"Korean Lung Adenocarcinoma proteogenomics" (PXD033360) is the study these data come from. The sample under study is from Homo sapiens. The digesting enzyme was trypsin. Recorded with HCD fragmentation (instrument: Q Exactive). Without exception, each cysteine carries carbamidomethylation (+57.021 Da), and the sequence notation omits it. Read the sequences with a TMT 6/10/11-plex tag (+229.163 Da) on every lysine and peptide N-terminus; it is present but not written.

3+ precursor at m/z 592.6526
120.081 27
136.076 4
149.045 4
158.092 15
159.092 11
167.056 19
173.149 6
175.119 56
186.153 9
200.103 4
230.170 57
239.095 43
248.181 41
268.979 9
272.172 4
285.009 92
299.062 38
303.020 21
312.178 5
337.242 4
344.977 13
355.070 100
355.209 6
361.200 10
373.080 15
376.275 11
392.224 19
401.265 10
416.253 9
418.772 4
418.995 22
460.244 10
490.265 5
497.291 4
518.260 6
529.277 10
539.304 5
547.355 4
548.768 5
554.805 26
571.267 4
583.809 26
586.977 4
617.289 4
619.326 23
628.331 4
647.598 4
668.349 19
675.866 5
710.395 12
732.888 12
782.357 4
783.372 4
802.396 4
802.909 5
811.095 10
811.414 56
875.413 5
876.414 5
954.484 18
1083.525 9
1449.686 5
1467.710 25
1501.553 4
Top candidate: NKYEDEINHR
Confidence: high
Modifications: only the fixed ones | Calculated mass: 1774.9368 Da | Precursor error: -0.5 ppm | Matched intensity: 23% | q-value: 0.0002 | Taxon: Homo sapiens | Neutral mass: 1774.936 Da | Order not fixed by the main ion series: N1-E4
Fragment assignments: imm. Y 136.08; y1-NH3 158.09; y1 175.12; cleaved tag 230.17; y2 312.18; b4 2+ 497.29; y4 539.30; b5 2+ 554.81; prec-NH3 3+ 586.98; b6 2+ 619.33; y5 668.35; b7 2+ 675.87; b8 2+ 732.89; y6 783.37